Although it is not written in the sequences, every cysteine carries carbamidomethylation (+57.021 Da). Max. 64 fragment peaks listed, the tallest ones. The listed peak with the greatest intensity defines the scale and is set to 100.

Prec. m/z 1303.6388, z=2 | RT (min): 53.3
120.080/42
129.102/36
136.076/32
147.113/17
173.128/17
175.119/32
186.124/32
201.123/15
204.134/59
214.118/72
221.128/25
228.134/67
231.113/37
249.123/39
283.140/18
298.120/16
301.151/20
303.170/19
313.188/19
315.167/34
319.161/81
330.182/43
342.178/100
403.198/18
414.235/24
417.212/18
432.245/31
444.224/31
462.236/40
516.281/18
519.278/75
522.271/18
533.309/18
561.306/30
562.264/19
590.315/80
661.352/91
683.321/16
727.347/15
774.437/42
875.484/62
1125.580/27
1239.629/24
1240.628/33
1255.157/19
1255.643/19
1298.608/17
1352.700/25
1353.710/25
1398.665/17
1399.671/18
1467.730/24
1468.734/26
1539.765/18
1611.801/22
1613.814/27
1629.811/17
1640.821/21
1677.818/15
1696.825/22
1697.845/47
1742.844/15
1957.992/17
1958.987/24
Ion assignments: immonium F 120.08; y1-H2O 129.10; immonium Y 136.08; y1 147.11; int. TV-CO 173.13; y2-H2O 186.12; int. TV 201.12; y2 204.13; int. VN 214.12; a2 221.13; b2-H2O 231.11; b2 249.12; y3-H2O 301.15; int. VNV 313.19; int. TVN 315.17; y3 319.16; b3-H2O 330.18; y4-H2O 414.24; y4 432.25; b4-H2O 444.22; b4 462.24; y5 519.28; a5 533.31; b5 561.31; y6 590.32; y7 661.35; y8 774.44; y9 875.48; y11 1125.58; y14 1468.73; y15 1539.77; y16 1640.82
Top hit: FTVNVSNFGTADIN(+0.98)SYTLAASIDGK
Estimated confidence: 55%
Competing matches: FTVNVSNFGTADINSYTLAASIDGK via the M+1 peak (prob. 10%); FTVNVSN(+0.98)FGTADINSYTLAASIDGK (prob. 5%)
Precursor neutral mass: 2605.263 Da

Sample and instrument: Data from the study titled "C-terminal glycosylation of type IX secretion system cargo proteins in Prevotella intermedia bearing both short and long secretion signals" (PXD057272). Sample: Prevotella intermedia ATCC 25611 = DSM 20706. Sample details: strain: ATCC 25611; medium: brain-heart infusion and tryptic soy broth with hemin, vitamin K and cysteine; time: 24 h growth. Digested with trypsin. Tandem mass spectra were obtained on Orbitrap Fusion Lumos.